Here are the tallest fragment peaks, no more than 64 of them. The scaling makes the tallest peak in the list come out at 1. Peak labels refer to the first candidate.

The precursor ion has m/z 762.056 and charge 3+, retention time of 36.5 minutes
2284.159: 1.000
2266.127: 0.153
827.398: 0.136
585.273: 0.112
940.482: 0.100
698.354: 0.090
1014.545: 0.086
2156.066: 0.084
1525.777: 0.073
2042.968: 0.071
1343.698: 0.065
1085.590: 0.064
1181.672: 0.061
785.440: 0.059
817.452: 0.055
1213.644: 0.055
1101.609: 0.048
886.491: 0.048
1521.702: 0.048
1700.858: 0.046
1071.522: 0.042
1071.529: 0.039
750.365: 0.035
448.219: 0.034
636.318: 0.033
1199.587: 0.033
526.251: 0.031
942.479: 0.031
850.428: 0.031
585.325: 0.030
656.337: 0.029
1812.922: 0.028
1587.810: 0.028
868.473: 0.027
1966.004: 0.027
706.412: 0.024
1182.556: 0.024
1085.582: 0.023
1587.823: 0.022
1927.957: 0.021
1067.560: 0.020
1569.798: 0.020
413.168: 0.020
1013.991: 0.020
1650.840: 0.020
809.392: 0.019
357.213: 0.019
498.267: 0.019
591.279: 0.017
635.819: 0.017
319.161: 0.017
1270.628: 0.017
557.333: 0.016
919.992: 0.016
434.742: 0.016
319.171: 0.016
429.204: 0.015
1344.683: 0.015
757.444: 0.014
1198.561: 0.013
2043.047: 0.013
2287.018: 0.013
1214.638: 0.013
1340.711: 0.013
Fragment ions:
* 319.171 = y3
* 357.213 = b3
* 434.742 = b8-H2O 2+
* 448.219 = y4
* 557.333 = a5
* 585.273 = y5
* 585.325 = b5
* 591.279 = y10-H2O 2+
* 635.819 = y11 2+
* 698.354 = y6
* 750.365 = y13 2+
* 757.444 = a7
* 785.440 = b7
* 809.392 = y7-H2O
* 827.398 = y7
* 850.428 = y15 2+
* 868.473 = b8-H2O
* 886.491 = b8
* 940.482 = y8
* 1014.545 = b9
* 1067.560 = b10-H2O
* 1071.522 = y9
* 1085.582 = b10
* 1182.556 = y10-NH3
* 1199.587 = y10
* 1213.644 = b11
* 1214.638 = b11 isotope
* 1270.628 = y11
* 1344.683 = b12
* 1569.798 = b14-NH3
* 1812.922 = y16
* 1927.957 = y17
* 1966.004 = b17
* 2042.968 = y18
* 2156.066 = y19
* 2284.159 = parent
Best match: KLDDLSITQAQMLELHEGSR
P(correct): 99%
Modifications: none | Chemical formula: C96H162N28O34S | Monoisotopic mass: 2283.1529 Da | Share of listed intensity explained: 70% | Protein match: Malate synthase (CCNA_01843, A0A0H3C7J5) | Taxon: Caulobacter vibrioides | Precursor neutral mass: 2283.146 Da | Order not shown by the fragments: S6-I7, G18-R20

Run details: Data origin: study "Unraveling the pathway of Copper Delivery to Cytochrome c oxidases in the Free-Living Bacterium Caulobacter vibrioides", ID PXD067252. The sample originates from Caulobacter vibrioides NA1000. Sample conditions: strain: NA1000; material: whole cells. The sample was digested using trypsin. Data acquired on timsTOF Pro.